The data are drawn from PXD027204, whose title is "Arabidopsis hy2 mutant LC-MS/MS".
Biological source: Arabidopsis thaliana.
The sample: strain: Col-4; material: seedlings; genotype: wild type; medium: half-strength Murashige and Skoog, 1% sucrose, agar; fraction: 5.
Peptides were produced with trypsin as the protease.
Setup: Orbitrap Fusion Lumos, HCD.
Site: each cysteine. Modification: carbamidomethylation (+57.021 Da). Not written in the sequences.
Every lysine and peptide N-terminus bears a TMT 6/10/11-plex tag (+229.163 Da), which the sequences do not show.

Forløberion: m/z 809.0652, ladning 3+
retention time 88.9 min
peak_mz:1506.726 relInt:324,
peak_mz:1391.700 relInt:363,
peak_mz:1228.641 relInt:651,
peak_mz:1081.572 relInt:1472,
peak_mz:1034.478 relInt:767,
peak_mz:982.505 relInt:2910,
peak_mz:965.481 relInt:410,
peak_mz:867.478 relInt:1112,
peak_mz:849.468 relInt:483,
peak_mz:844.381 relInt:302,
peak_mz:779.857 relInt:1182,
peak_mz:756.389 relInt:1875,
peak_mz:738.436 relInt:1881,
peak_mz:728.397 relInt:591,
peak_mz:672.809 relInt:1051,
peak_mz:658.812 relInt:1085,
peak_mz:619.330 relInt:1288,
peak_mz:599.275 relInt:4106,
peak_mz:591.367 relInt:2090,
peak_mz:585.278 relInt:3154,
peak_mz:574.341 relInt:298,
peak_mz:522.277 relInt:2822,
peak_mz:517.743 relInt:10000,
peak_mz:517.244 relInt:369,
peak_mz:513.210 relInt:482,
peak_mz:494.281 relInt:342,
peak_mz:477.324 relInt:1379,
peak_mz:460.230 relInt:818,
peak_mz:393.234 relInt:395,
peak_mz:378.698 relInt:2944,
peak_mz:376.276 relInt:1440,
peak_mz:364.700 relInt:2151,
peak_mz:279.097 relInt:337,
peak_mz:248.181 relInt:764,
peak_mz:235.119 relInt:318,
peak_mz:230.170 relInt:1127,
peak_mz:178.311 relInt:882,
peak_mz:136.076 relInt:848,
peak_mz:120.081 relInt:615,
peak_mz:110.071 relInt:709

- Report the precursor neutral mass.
  The calculation (m/z − 1.00728) × 3 returns 2424.174 Da.

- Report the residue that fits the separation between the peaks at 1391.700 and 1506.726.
  The residue mass of aspartate (D) is 115.027, which matches the gap of 115.026.

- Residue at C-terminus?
  K (lysine).

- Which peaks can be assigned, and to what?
  110.071 -> immonium H; 120.081 -> immonium F; 136.076 -> immonium Y; 230.170 -> cleaved tag; 235.119 -> int(PH); 279.097 -> int(YD); 376.276 -> y1; 378.698 -> b4^2+; 393.234 -> b1; 460.230 -> b5^2+; 477.324 -> y2; 494.281 -> a2; 513.210 -> int(PHYD); 517.743 -> b6^2+; 522.277 -> b2; 574.341 -> y3-17; 591.367 -> y3; 599.275 -> b7^2+; 619.330 -> b3; 672.809 -> b8^2+; 728.397 -> a4; 738.436 -> y4; 756.389 -> b4; 779.857 -> b10^2+; 844.381 -> b11^2+; 849.468 -> y5-18; 867.478 -> y5; 965.481 -> y6-17; 982.505 -> y6; 1034.478 -> b6; 1081.572 -> y7; 1228.641 -> y8; 1391.700 -> y9; 1506.726 -> y10

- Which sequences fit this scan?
  YEPHYDYFVDEFNTK
Chance of being right: 0.99

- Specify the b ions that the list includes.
  b1, b2, b3, b4, b5, b6, b7, b8, b10 and b11.

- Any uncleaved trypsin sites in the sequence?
  Missed cleavages: none.